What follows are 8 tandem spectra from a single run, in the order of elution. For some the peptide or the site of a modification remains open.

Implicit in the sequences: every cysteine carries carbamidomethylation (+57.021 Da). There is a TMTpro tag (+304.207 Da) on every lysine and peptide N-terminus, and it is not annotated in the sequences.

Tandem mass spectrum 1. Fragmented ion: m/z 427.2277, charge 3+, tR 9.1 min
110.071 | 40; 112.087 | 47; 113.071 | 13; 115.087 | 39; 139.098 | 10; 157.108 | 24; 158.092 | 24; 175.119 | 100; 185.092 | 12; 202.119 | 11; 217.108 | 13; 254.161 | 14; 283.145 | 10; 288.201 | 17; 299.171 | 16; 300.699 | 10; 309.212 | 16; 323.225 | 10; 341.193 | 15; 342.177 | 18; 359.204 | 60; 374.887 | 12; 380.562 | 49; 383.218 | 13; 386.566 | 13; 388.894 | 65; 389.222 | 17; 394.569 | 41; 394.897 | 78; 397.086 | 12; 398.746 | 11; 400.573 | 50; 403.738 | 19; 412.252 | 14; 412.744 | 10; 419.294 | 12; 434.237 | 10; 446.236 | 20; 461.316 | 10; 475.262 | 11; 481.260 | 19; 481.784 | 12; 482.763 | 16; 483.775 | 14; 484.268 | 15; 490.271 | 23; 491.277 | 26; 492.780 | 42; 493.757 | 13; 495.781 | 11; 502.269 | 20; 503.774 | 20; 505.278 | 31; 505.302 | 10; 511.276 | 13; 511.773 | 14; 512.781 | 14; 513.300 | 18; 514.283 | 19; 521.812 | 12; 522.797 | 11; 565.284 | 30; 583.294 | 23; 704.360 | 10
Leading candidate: RS[Phospho]SRHPR, 30%; alternatively RSS[Phospho]RHPR, 15%; alternatively RRHS[Phospho]PSR, 10%
Fragment ions (top candidate): {"175.119": "y1+", "461.316": "b1+", "157.108": "y1-H2O+", "158.092": "y1-NH3+", "254.161": "y2-H2O+", "394.569": "parent-H3PO4+++", "110.071": "imm(H)", "112.087": "imm(R-NH3)"}

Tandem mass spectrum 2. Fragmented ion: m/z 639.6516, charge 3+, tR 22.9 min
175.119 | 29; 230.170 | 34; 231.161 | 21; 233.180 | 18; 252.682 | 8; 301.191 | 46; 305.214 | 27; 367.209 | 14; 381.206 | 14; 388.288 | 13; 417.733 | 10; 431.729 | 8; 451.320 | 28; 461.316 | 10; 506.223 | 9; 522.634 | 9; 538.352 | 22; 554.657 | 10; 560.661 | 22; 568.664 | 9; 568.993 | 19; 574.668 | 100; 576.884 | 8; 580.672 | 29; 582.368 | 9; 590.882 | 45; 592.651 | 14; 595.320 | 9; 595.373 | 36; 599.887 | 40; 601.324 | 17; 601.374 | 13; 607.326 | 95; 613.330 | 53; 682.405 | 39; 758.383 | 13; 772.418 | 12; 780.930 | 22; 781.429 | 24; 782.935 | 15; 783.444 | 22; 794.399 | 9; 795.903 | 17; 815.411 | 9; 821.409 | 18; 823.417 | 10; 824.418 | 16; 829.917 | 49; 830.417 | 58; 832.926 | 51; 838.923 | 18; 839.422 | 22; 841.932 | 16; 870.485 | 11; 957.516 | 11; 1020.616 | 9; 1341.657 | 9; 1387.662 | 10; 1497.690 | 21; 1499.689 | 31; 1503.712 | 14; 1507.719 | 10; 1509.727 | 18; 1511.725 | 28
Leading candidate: RAS[Phospho]CTSSTSGSK, 99%
Theoretical neutral mass: 1915.9320 Da
Fragment ions: {"451.320": "y1+", "538.352": "y2+", "595.373": "y3+", "682.405": "y4+", "870.485": "y6+", "957.516": "y7+", "461.316": "b1+", "231.161": "b1++", "601.374": "b3-H3PO4+", "301.191": "b3-H3PO4++", "381.206": "b4-H3PO4++", "431.729": "b5-H3PO4++", "305.214": "tag ion"}

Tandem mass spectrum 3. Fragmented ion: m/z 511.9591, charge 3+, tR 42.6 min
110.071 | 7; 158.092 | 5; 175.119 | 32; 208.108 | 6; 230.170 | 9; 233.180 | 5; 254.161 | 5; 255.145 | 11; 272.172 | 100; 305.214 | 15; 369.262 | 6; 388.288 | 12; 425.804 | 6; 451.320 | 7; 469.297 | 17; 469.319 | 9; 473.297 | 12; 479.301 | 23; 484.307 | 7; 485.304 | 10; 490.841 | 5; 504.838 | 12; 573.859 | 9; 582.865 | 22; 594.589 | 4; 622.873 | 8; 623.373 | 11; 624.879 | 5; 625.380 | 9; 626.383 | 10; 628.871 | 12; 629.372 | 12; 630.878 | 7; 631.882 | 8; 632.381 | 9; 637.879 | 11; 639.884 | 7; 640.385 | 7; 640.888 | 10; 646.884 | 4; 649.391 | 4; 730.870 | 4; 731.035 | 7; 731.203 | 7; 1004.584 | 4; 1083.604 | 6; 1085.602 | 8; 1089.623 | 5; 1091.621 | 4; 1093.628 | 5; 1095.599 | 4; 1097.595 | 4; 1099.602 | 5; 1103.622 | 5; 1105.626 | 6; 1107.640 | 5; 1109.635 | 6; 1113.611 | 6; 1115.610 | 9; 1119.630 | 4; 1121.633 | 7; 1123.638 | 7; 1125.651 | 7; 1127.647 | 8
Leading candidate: KLSASS[Phospho]PR, 98%
Theoretical neutral mass: 1532.8573 Da
Fragment ions: {"175.119": "y1+", "272.172": "y2+", "369.262": "b1++", "425.804": "b2++", "469.319": "b3++", "504.838": "b4++", "158.092": "y1-NH3+", "254.161": "y2-H2O+", "255.145": "y2-NH3+", "582.865": "b6-H3PO4++", "479.301": "parent-H3PO4+++", "305.214": "tag ion"}

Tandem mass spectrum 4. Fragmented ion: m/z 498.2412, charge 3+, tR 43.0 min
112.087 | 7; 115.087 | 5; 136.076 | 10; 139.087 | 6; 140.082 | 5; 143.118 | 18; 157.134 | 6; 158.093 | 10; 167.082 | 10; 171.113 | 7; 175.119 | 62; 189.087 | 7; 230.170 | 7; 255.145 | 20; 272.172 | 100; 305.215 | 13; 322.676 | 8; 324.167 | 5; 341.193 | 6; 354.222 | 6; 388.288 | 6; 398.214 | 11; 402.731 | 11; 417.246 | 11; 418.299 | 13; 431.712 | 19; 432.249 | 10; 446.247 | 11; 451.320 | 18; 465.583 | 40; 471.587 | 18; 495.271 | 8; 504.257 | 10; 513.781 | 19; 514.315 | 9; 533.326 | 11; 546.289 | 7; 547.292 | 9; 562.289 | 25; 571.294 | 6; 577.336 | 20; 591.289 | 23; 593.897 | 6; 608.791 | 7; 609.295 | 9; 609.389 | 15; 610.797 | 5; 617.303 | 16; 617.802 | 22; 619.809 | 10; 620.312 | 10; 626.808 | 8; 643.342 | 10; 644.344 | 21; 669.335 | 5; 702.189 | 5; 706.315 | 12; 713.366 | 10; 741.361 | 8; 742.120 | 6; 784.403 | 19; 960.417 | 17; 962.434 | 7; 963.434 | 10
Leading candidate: IDRDSYS[Phospho]PR, 99%
Theoretical neutral mass: 1491.7044 Da
Fragment ions: {"175.119": "y1+", "272.172": "y2+", "418.299": "b1+", "533.326": "b2+", "402.731": "b4++", "446.247": "b5++", "158.093": "y1-NH3+", "255.145": "y2-NH3+", "341.193": "y3-H3PO4+", "504.257": "y4-H3PO4+", "591.289": "y5-H3PO4+", "706.315": "y6-H3PO4+", "431.712": "y7-H3PO4++", "562.289": "b7-H3PO4++", "465.583": "parent-H3PO4+++", "112.087": "imm(R-NH3)", "136.076": "imm(Y)", "305.215": "tag ion"}

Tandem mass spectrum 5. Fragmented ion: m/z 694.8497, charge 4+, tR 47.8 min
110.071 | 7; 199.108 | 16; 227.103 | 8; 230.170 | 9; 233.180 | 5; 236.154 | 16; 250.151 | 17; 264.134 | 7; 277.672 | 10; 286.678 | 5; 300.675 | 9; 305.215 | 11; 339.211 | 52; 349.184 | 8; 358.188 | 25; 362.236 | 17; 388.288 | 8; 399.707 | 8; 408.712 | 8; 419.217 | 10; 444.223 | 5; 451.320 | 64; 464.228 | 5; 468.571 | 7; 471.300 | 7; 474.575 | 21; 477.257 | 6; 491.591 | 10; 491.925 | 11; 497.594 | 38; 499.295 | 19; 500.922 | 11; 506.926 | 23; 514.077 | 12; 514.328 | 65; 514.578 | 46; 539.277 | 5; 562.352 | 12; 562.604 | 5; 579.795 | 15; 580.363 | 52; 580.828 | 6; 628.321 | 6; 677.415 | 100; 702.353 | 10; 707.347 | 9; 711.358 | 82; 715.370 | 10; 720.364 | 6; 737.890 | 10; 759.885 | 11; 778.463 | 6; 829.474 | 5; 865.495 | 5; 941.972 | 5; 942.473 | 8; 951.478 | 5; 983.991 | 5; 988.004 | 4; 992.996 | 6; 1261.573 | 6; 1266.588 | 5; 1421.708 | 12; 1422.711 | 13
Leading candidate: GHTDTEGRPPS[Phospho]PPPTSTPEK, 98%
Theoretical neutral mass: 2775.3726 Da
Fragment ions: {"451.320": "y1+", "580.363": "y2+", "677.415": "y3+", "339.211": "y3++", "778.463": "y4+", "865.495": "y5+", "580.828": "y8++", "362.236": "b1+", "499.295": "b2+", "250.151": "b2++", "300.675": "b3++", "715.370": "b4+", "358.188": "b4++", "408.712": "b5++", "579.795": "b8++", "628.321": "b9++", "419.217": "b9+++", "562.352": "y2-H2O+", "349.184": "b4-H2O++", "399.707": "b5-H2O++", "464.228": "b6-H2O++", "1421.708": "b11-H3PO4+", "711.358": "b11-H3PO4++", "759.885": "b12-H3PO4++", "471.300": "a2+", "199.108": "int PT", "227.103": "int PE", "444.223": "int TEGR", "110.071": "imm(H)", "305.215": "tag ion", "1422.711": "b11-H3PO4+ M+1"}

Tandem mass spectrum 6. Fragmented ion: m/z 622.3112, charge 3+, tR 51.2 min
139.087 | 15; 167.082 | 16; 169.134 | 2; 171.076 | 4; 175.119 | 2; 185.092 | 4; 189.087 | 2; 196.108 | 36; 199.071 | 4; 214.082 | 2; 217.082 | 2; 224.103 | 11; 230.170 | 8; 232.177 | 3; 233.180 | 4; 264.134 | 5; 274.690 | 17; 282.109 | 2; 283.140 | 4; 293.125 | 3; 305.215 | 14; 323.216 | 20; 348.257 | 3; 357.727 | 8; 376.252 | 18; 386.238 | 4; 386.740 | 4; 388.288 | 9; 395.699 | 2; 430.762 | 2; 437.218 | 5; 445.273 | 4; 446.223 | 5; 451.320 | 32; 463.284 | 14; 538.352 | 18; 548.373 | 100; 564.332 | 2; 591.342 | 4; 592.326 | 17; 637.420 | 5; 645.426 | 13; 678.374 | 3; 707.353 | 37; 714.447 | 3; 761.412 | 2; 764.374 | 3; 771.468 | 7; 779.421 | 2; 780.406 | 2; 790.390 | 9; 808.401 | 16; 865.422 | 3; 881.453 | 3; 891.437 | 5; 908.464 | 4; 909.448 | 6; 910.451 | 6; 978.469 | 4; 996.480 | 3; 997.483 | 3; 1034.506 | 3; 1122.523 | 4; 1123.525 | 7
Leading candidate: ASEDTTSGS[Phospho]PPK, 99%
Theoretical neutral mass: 1863.9112 Da
Fragment ions: {"451.320": "y1+", "548.373": "y2+", "274.690": "y2++", "645.426": "y3+", "323.216": "y3++", "376.252": "b1+", "463.284": "b2+", "592.326": "b3+", "707.353": "b4+", "808.401": "b5+", "909.448": "b6+", "996.480": "b7+", "714.447": "y4-H3PO4+", "357.727": "y4-H3PO4++", "771.468": "y5-H3PO4+", "386.238": "y5-H3PO4++", "445.273": "b2-H2O+", "790.390": "b5-H2O+", "891.437": "b6-H2O+", "978.469": "b7-H2O+", "1122.523": "b9-H3PO4+", "348.257": "a1+", "564.332": "a3+", "780.406": "a5+", "881.453": "a6+", "171.076": "int TS-H2O", "189.087": "int TS", "199.071": "int SE-H2O", "217.082": "int SE", "305.215": "tag ion", "910.451": "b6+ M+1", "997.483": "b7+ M+1"}

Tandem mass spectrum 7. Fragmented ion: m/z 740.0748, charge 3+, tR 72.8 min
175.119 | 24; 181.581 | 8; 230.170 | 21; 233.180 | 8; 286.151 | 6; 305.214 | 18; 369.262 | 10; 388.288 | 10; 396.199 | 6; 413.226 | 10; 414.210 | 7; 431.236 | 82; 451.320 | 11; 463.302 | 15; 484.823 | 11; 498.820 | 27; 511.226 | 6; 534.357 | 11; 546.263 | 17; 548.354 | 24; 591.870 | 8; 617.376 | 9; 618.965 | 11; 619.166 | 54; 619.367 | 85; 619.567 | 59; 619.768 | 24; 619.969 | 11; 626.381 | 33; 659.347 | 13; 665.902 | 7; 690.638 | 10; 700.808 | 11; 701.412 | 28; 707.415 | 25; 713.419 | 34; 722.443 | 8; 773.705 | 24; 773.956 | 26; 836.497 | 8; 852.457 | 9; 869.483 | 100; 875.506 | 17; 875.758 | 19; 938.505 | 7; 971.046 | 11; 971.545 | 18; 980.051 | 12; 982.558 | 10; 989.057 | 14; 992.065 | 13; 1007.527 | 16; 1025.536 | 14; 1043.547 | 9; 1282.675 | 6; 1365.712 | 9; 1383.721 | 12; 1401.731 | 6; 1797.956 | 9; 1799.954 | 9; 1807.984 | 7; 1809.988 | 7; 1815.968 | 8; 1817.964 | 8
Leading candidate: KTSAVSS[Phospho]PLLDQQR, 99%
Theoretical neutral mass: 2217.2015 Da
Fragment ions: {"175.119": "y1+", "431.236": "y3+", "546.263": "y4+", "659.347": "y5+", "869.483": "y7+", "369.262": "b1++", "463.302": "b3++", "498.820": "b4++", "548.354": "b5++", "591.870": "b6++", "286.151": "y2-NH3+", "413.226": "y3-H2O+", "414.210": "y3-NH3+", "852.457": "y7-NH3+", "938.505": "y8-H3PO4+", "1025.536": "y9-H3PO4+", "1282.675": "y12-H3PO4+", "1383.721": "y13-H3PO4+", "626.381": "b7-H3PO4++", "707.415": "parent-H3PO4+++", "305.214": "tag ion"}

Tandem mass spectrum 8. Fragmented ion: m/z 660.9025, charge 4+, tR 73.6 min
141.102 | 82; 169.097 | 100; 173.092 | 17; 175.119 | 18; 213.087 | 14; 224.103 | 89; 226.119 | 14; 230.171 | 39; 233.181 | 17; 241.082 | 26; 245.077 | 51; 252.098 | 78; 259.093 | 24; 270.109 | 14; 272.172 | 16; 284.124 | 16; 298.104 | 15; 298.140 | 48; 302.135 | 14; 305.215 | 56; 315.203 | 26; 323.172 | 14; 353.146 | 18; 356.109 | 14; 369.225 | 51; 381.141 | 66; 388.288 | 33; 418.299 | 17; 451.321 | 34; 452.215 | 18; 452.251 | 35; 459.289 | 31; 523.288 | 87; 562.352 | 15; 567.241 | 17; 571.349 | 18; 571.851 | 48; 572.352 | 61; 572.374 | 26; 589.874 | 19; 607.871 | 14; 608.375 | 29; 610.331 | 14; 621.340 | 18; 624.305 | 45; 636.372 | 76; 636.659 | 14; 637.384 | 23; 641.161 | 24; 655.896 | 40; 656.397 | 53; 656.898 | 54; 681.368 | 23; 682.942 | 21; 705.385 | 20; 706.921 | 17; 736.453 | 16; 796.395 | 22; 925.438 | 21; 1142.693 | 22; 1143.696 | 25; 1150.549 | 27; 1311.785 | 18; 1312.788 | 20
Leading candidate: LAT[Phospho]KSSPVKVGEK, 40%; alternatively LATKSS[Phospho]PVKVGEK, 35%; alternatively LATKS[Phospho]SPVKVGEK, 10%
The site of the modification is ambiguous.
Fragment ions (top candidate): {"451.321": "y1+", "637.384": "y3+", "736.453": "y4+", "682.942": "y7++", "418.299": "b1+", "562.352": "y2-H2O+", "572.374": "b3-H3PO4+", "589.874": "b6-H3PO4++", "656.397": "parent-H2O++++", "305.215": "tag ion"}

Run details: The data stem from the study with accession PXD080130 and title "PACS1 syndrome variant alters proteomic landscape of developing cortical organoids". The material is from Homo sapiens. Sample conditions: material: cortical organoids. Digest: trypsin. The peptide ions were fragmented by HCD; the mass spectrometer was Orbitrap Fusion Lumos.